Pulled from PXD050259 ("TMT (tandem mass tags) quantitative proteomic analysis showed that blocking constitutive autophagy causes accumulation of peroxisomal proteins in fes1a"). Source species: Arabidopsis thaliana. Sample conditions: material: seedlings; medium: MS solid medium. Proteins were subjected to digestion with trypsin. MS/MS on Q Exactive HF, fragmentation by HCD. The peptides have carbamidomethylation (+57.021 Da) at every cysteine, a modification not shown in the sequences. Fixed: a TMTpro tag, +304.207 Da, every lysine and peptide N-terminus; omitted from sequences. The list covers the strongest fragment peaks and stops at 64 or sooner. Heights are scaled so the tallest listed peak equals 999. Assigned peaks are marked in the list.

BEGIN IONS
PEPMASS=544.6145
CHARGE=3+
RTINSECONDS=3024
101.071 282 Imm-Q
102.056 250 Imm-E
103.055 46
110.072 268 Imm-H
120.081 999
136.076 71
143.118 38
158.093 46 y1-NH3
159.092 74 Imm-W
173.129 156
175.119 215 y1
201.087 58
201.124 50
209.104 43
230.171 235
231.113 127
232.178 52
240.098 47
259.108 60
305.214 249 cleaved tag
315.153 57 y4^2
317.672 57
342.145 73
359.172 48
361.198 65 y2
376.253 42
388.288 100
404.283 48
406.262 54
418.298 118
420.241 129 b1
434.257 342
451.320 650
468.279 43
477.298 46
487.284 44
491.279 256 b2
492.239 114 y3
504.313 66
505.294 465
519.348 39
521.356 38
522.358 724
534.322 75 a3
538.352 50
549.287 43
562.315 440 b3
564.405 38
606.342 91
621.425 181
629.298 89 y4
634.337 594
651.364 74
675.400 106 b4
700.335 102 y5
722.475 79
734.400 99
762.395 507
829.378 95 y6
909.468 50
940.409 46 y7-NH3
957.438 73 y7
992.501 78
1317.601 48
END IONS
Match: DAALQEAHMWR [confident, 99%]
Formula: C65[13C]7H111N19[15N]2O20S | Monoisotopic mass: 1630.8211 Da | Bonds covered: 10 of 10 | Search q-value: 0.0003 | Precursor neutral mass: 1630.822 Da